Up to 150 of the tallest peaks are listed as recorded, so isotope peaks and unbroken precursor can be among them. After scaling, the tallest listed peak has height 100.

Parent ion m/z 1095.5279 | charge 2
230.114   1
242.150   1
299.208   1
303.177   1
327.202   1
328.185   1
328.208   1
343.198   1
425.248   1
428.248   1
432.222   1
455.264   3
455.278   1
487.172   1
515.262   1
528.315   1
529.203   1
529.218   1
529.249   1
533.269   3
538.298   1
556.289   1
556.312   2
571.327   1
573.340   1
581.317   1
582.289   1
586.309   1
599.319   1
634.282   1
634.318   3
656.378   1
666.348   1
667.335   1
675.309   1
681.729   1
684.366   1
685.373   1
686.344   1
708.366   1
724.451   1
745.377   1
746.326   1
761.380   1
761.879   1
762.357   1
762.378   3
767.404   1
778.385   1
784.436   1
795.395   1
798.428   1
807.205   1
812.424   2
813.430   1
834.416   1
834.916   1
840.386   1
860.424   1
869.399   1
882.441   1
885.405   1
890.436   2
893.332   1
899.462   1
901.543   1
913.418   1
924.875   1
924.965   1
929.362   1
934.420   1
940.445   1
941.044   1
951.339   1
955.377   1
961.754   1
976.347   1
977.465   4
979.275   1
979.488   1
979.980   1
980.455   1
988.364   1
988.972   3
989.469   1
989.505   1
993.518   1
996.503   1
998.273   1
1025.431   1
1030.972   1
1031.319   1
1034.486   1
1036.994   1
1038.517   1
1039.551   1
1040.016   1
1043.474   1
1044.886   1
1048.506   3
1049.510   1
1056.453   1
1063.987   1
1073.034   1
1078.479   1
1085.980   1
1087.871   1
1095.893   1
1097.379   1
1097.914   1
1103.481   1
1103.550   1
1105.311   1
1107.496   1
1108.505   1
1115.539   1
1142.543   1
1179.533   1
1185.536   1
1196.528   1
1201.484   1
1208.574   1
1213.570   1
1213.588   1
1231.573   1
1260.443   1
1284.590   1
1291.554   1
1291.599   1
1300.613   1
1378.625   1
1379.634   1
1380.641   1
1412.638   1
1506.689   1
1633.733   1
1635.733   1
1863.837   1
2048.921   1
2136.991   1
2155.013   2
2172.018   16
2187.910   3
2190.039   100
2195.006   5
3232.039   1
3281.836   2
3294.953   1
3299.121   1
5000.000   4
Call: NVLQTQQSNEASQQTTEQR, very high, 99%
Chemical formula: C86H144N30O37
Monoisotopic mass: 2189.0309 Da
Precursor mass error: +4.7 ppm
Measured neutral mass: 2189.041 Da
Residues whose order the peaks leave open: N9-E10, Q18-R19
Annotation: 299.208 = a3, 303.177 = y2, 327.202 = b3, 432.222 = y3, 455.264 = b4, 515.262 = y4-H2O, 528.315 = a5, 533.269 = y4, 538.298 = b5-H2O, 556.312 = b5, 634.318 = y5, 656.378 = a6, 667.335 = b6-NH3, 684.366 = b6, 685.373 = b6 isotope, 762.378 = y6, 784.436 = a7, 795.395 = b7-NH3, 812.424 = b7, 813.430 = b7 isotope, 882.441 = b8-NH3, 890.436 = y7, 899.462 = b8, 977.465 = y8, 980.455 = y17-NH3++, 988.972 = y17++, 989.469 = y17++ isotope, 1038.517 = y18++, 1048.506 = y9, 1049.510 = y9 isotope, 1142.543 = b10, 1213.588 = b11, 1291.599 = y11, 1300.613 = b12, 1378.625 = y12, 1379.634 = y12 isotope, 1506.689 = y13, 1863.837 = y16, 2190.039 = parent

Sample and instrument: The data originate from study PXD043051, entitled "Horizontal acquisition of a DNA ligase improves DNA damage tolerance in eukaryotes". The sample is from Adineta vaga. The protease used was trypsin. Acquisition instrument: timsTOF Pro.